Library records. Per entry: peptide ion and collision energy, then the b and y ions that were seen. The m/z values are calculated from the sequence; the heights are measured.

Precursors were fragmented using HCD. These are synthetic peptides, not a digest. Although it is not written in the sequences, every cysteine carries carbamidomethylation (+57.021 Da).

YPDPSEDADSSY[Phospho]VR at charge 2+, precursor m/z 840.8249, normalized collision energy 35
175.119	36	y1
261.123	9	b2
376.150	39	b3
653.253	67	y11++
691.281	100	y5
759.293	15	y13++
806.308	44	y6
877.345	56	y7
992.372	59	y8
1121.415	14	y9
1208.447	49	y10
1305.500	93	y11
1420.526	11	y12

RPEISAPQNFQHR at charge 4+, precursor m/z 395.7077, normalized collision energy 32
156.593	1	y2++
175.119	58	y1
254.161	41	b2
277.140	2	y6+++
292.164	3	b5++
309.491	18	y7+++
312.178	24	y2
351.178	2	y5++
383.204	100	b3
415.207	7	y6++
440.236	27	y3
463.733	85	y7++
496.288	39	b4
499.252	5	y8++
542.768	2	y9++
583.320	27	b5
587.305	19	y4
654.357	8	b6
701.348	54	y5
703.352	5	b12++
829.406	26	y6
926.459	6	y7

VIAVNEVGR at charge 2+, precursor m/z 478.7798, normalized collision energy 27
213.160	29	b2
232.140	2	y2
284.197	13	b3
331.209	4	y3
337.185	1	y6++
383.265	1	b4
429.246	3	y8++
460.251	3	y4
574.294	23	y5
673.363	18	y6
744.400	100	y7
857.484	5	y8

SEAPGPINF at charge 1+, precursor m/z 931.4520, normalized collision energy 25
280.129	1	y2
490.266	8	y4
547.287	2	y5
644.340	100	y6
652.330	8	b7
715.377	16	y7
766.373	3	b8

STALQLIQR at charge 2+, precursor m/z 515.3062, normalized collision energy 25
175.119	10	y1
189.087	25	b2
260.124	42	b3
303.178	25	y2
329.206	8	y5++
373.208	20	b4
385.748	11	y6++
416.262	44	y3
421.266	10	y7++
471.790	4	y8++
501.267	9	b5
529.346	73	y4
614.351	9	b6
657.404	100	y5
727.435	3	b7
770.488	44	y6
841.525	52	y7

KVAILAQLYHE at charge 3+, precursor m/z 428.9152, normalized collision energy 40
148.060	3	y1
228.171	3	b2
285.119	100	y2
299.208	13	b3
412.292	44	b4
448.183	27	y3
525.376	21	b5
561.267	8	y4
596.413	5	b6
689.325	2	y5
724.472	2	b7
760.362	2	y6

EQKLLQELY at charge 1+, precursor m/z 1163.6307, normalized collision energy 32
182.081	4	y1
258.108	37	b2
295.165	3	y2
386.203	22	b3
424.208	3	y3
499.287	100	b4
552.266	6	y4
612.372	68	b5
740.430	22	b6
869.473	26	b7
906.529	20	y7
982.557	24	b8

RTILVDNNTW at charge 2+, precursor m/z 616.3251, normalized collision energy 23
205.097	80	y1
258.156	2	b2
306.145	40	y2
371.240	13	b3
406.735	1	b7++
420.188	3	y3
463.756	21	b8++
484.324	23	b4
514.280	100	b9++
534.231	2	y4
583.393	76	b5
649.258	11	y5
698.420	15	b6
748.326	5	y6
812.462	17	b7
861.410	4	y7
926.505	44	b8
1027.553	85	b9

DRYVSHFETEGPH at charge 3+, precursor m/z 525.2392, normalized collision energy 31
156.077	100	y1
253.130	17	y2
310.151	17	y3
379.683	43	b6++
453.217	17	b7++
477.209	9	y8++
517.738	30	b8++
534.267	9	b4
540.241	26	y5
568.262	9	b9++
621.299	35	b5
632.783	4	b10++
661.294	30	b11++
669.284	30	y6
709.820	9	b12++
729.842	22	y12++
758.358	26	b6
816.352	30	y7

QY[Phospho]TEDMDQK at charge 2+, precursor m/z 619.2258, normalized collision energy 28
147.113	46	y1
275.171	77	y2
372.096	23	b2
390.198	57	y3
473.143	6	b3
521.239	65	y4
636.266	66	y5
717.213	9	b5
765.308	39	y6
866.356	100	y7
963.280	9	b7
1109.386	19	y8

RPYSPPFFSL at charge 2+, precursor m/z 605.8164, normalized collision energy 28
132.102	11	y1
219.134	60	y2
254.161	3	b2
301.158	12	b5++
349.685	18	b6++
366.202	10	y3
417.224	4	b3
423.219	6	b7++
496.753	21	b8++
504.257	19	b4
540.269	25	b9++
601.309	2	b5
610.324	2	y5
707.376	12	y6
845.430	100	b7
992.499	76	b8
1079.531	13	b9

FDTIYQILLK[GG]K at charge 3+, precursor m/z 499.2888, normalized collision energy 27
147.113	4	y1
251.671	2	y3++
263.103	20	b2
308.213	10	y4++
364.150	16	b3
364.755	3	y5++
389.251	32	y2
428.784	1	y6++
477.234	21	b4
502.335	83	y3
510.316	11	y7++
566.858	2	y8++
615.419	100	y4
617.382	6	y9++
640.298	16	b5
674.895	4	y10++
728.503	48	y5
768.356	26	b6
856.561	8	y6
881.440	11	b7
994.524	1	b8
1019.625	12	y7

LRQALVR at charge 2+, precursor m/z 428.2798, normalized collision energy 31
175.119	100	y1
235.148	3	b4++
270.192	14	b2
274.187	8	y2
291.690	5	b5++
293.687	2	y5++
371.738	9	y6++
387.271	10	y3
398.251	6	b3
458.309	25	y4
469.288	18	b4
582.372	60	b5
586.367	70	y5
681.441	43	b6

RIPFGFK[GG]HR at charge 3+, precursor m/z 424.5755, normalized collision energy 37
156.593	10	y2++
175.119	52	y1
184.126	2	b3++
270.192	100	b2
277.662	2	y3++
312.178	39	y2
351.196	5	y4++
367.245	6	b3
514.314	6	b4
554.316	27	y3
571.335	33	b5
701.384	23	y4
718.404	7	b6
758.406	25	y5
905.474	6	y6